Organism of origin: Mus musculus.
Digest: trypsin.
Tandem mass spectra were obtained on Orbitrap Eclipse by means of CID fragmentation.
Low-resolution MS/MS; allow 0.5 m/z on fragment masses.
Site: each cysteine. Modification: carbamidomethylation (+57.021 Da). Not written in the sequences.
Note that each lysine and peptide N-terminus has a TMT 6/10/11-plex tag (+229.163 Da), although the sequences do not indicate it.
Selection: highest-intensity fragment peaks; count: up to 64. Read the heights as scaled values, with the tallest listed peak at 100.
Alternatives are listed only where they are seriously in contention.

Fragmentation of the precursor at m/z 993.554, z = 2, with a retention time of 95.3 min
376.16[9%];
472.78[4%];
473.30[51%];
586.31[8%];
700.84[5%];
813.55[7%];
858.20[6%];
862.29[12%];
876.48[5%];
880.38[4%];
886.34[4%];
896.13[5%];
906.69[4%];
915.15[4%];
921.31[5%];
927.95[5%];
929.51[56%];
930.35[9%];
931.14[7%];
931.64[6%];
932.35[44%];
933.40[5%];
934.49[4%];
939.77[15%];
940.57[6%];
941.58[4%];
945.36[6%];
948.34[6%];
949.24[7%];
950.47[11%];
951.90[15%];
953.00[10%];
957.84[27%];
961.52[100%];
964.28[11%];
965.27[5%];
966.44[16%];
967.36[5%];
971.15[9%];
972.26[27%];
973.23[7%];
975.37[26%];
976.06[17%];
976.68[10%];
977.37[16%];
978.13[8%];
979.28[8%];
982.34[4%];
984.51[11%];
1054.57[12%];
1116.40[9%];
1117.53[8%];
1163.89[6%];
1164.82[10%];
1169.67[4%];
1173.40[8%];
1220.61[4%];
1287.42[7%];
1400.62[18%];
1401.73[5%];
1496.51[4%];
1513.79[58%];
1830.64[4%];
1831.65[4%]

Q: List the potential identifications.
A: {"NSGSGNADLQNLLPK": 0.99}

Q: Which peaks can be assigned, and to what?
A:
376.16 y1
473.30 y2
586.31 y3
813.55 y5
941.58 y6
1054.57 y7
1169.67 y8
932.35 b8
1173.40 b10
1287.42 b11
1400.62 b12
1513.79 b13
984.51 prec-H2O^2
933.40 b8 13C
1401.73 b12 13C

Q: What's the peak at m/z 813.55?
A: The identity of the m/z 813.55 peak is y5: the last 5 residues (NLLPK), charge 1+.

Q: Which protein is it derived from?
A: Triple functional domain protein (Trio, Q0KL02), residues 296 to 310.

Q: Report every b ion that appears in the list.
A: b8, b10, b11, b12 and b13.

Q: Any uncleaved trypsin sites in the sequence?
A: None present.